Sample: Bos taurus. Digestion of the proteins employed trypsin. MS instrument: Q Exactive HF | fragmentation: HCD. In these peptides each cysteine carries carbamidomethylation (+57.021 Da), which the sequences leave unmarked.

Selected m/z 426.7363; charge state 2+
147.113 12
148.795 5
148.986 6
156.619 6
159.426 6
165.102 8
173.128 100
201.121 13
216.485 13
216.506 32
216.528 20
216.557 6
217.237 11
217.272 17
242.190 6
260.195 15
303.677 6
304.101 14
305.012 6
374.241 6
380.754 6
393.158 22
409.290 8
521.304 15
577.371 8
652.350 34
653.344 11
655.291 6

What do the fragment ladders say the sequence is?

The neutral mass of the precursor (m/z 426.7363, 2+) is 851.458 Da.

y series | from C-terminus | start H2O + H+ (19.018):
y1 147.113: +128.095 = K
y2 260.195: +113.082 = L/I
y3 374.241: +114.046 = N
y4 521.304: +147.063 = F
y5 652.350: +131.046 = M
Step from the final y ion to the whole peptide (MH+): 200.12 = a gap consistent with L/I + S, or T + V

Putting the steps together: <200.12>MFNLK. This is not a full sequence. I and L are not distinguished.

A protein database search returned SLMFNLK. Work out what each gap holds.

200.12: SL, 200.116 by calculation
Total: 851.458 Da calculated, 851.458 Da from the precursor.

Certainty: near certain
Explained peaks: 147.113 = y1; 173.128 = a2; 201.121 = b2; 260.195 = y2; 374.241 = y3; 393.158 = internal MFN; 521.304 = y4; 652.350 = y5